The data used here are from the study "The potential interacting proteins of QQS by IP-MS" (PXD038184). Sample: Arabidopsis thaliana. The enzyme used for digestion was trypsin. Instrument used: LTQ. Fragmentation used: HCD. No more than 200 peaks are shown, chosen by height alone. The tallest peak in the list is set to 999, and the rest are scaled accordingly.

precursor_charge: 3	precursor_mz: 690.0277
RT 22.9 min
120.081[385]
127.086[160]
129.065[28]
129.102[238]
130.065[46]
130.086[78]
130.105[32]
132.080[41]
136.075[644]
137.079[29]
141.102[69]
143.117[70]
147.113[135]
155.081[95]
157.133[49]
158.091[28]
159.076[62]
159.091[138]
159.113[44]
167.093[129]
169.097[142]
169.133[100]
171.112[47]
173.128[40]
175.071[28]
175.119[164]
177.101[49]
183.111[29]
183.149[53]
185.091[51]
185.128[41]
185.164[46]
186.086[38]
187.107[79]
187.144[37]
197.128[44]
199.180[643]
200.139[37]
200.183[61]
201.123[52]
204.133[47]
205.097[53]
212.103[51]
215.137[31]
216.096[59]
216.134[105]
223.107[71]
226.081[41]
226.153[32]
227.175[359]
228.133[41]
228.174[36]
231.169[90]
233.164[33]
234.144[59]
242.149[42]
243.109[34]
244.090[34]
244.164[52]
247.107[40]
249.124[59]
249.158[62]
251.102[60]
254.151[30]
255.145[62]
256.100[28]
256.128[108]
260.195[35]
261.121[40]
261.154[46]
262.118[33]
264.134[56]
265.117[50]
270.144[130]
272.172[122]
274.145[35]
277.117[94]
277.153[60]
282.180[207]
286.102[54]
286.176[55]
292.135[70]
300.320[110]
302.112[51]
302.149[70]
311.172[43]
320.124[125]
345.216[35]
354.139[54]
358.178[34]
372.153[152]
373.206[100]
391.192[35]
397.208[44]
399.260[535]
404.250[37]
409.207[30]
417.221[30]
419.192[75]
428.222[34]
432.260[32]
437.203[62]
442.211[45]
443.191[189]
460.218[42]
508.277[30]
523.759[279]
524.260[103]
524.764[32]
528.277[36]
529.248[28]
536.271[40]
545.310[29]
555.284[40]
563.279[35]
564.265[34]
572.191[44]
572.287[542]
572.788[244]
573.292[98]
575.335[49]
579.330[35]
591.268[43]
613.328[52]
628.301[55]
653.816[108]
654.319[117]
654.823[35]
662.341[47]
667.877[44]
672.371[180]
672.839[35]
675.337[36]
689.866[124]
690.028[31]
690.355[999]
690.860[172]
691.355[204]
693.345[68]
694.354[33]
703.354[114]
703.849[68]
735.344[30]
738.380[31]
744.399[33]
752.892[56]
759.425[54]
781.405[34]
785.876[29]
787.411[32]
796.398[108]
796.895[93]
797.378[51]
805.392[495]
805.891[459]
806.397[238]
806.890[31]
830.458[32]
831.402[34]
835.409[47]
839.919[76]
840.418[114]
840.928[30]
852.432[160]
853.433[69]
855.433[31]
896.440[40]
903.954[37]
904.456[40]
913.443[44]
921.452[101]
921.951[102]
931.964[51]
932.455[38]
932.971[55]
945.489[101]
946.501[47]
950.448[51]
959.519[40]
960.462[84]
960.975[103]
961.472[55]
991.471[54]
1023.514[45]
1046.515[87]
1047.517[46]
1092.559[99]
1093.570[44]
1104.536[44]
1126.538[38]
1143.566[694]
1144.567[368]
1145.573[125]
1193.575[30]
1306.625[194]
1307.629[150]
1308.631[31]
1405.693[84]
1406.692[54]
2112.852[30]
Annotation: 175.119 is y1, 272.172 is y2, 575.335 is y5, 852.432 is y7, 1046.515 is y8, 523.759 is y8 2+, 1143.566 is y9, 572.287 is y9 2+, 1306.625 is y10, 653.816 is y10 2+, 1405.693 is y11, 703.354 is y11 2+, 752.892 is y12 2+, 796.398 is y13 2+, 839.919 is y14 2+, 921.452 is y15 2+, 227.175 is b2, 158.091 is y1-NH3, 255.145 is y2-NH3, 835.409 is y7-NH3, 1126.538 is y9-NH3, 831.402 is y14-NH3 2+, 840.418 is b14-H2O 2+, 199.180 is a2, 690.028 is prec 3+, 159.113 is SV-CO internal, 169.097 is SV-H2O internal, 169.133 is VP-CO internal, 175.071 is SS internal, 177.101 is GF-CO internal, 187.107 is SV internal, 197.128 is VP internal, 205.097 is GF internal, 223.107 is YS-CO internal, 249.158 is LY-CO internal, 251.102 is YS internal, 261.121 is YP internal, 277.153 is LY internal, 286.176 is SVV internal, 373.206 is SSVV internal, 437.203 is YSSV internal, 120.081 is immonium F, 136.075 is immonium Y, 137.079 is immonium Y M+1, 200.183 is a2 M+1, 524.260 is y8 2+ M+1, 524.764 is y8 2+ M+2, 572.788 is y9 2+ M+1, 573.292 is y9 2+ M+2, 654.319 is y10 2+ M+1, 654.823 is y10 2+ M+2, 703.849 is y11 2+ M+1, 796.895 is y13 2+ M+1, 853.433 is y7 M+1, 921.951 is y15 2+ M+1, 1047.517 is y8 M+1, 1144.567 is y9 M+1, 1145.573 is y9 M+2, 1307.629 is y10 M+1, 1308.631 is y10 M+2, 1406.692 is y11 M+1
Interpretation: ILYSSVVYPH[Carbamidomethyl]NYGFVPR
Conf.: fairly high
Next best: none
Mods: carbamidomethylation on H10 | Precursor neutral mass: 2067.061 Da | Stretches of unproven order: N11-Y12, G13-V15